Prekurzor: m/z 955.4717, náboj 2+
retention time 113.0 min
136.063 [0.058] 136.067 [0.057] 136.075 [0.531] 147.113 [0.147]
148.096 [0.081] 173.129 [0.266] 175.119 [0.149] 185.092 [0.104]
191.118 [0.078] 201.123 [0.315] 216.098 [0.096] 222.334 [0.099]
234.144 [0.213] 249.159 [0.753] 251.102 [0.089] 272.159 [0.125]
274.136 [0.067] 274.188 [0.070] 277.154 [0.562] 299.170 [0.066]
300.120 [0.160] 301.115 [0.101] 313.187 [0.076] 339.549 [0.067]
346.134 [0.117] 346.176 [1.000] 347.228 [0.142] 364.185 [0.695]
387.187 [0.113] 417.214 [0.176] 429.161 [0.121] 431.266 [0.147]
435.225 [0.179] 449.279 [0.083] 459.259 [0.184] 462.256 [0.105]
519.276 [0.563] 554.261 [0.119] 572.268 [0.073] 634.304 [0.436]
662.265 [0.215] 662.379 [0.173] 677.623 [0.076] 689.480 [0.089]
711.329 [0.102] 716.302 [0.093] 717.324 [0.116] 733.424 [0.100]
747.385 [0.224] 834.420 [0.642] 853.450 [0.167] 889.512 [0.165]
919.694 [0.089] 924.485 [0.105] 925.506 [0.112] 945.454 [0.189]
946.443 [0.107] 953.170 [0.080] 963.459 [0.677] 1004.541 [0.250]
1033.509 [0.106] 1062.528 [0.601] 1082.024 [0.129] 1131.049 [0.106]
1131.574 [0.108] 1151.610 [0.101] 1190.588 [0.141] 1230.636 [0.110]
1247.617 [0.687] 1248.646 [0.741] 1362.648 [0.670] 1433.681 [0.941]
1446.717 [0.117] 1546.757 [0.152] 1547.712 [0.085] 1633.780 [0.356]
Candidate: LYSIADGQVESIDGDLSK
Assignment confidence: 99%
Could also be: n/a
Modified residues: none
Chemical formula: C82H132N20O32
Mass error: -1.5 ppm
Stretches of unproven order: L1-Y2
Fragment annotation:
y1 147.113
y2 234.144
y3 347.228
y4 462.256
y5 519.276
y6 634.304
y7 747.385
y8 834.420
y9 963.459
y10 1062.528
y11 1190.588
y12 1247.617
y13 1362.648
y14 1433.681
y15 1546.757
y16 1633.780
b2 277.154
b3 364.185
y9-H2O 945.454
y9-NH3 946.443
b3-H2O 346.176
b4-H2O 459.259
a2 249.159
int SI-CO 173.129
int SI 201.123
int YS 251.102
int SIA 272.159
int DGQ 301.115
int SIAD 387.187
int YSIA 435.225
imm Y 136.075

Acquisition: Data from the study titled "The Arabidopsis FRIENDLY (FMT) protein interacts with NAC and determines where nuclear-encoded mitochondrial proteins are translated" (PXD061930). The sample analysed here came from Arabidopsis thaliana. The study asks which proteins are near the Arabidopsis FRIENDLY (FMT) protein during translation, using TurboID proximity labelling. Seedlings expressing Turbo-FMT or the Turbo-YFP control were labelled with biotin, with or without prior cycloheximide to block translation. Biotinylated proteins were purified and identified by LC-MS/MS. Experimental condition: material: seedlings; time: 8 days growth, 6 h biotin labelling; medium: liquid medium; extract: streptavidin-purified biotinylated proteins, on-bead trypsin digest. Proteins were cut into peptides with trypsin. Acquisition was done on Q Exactive Plus.